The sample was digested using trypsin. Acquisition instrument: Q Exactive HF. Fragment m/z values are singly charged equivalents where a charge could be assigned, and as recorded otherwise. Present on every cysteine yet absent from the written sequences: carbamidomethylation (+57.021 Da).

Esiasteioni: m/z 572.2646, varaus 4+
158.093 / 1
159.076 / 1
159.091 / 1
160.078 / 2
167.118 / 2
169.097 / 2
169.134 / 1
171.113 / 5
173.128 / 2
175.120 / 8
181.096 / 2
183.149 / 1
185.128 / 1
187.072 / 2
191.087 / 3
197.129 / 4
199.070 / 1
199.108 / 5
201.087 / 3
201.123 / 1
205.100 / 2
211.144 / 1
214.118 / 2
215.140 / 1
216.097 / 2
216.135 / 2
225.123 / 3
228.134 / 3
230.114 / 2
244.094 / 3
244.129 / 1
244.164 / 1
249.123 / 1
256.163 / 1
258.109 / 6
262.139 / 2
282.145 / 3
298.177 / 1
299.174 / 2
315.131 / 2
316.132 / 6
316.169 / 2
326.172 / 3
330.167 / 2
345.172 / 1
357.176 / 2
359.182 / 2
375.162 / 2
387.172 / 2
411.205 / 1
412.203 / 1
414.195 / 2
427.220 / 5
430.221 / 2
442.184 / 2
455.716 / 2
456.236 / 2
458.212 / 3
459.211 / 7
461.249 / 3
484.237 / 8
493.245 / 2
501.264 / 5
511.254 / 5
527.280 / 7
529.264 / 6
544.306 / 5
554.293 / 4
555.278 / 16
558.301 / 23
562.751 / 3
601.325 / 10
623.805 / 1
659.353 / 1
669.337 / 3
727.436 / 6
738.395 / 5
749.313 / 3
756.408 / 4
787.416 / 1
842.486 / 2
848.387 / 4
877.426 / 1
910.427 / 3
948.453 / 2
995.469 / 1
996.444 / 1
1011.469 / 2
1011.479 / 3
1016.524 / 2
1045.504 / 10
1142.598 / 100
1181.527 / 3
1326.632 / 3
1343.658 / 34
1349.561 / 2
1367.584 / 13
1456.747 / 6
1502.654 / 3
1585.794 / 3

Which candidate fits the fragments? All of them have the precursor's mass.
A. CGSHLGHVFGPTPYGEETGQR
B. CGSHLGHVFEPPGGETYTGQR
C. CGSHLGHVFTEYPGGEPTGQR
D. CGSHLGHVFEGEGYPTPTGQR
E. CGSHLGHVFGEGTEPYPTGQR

Candidate D, CGSHLGHVFEGEGYPTPTGQR. For the b and y ions, the match counts are 6 for A, 8 for B, 7 for C, 12 for D and 8 for E.

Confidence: confident
Annotated peaks:
m/z 158.093: y_1-17
m/z 175.120: y_1
m/z 375.162: b_7^2
m/z 461.249: y_4
m/z 558.301: y_5
m/z 562.751: b_10^2
m/z 659.353: y_6
m/z 738.395: y_7-18
m/z 749.313: b_7
m/z 756.408: y_7
m/z 848.387: b_8
m/z 995.469: b_9
m/z 1181.527: b_11
m/z 1349.561: b_13-18
m/z 1367.584: b_13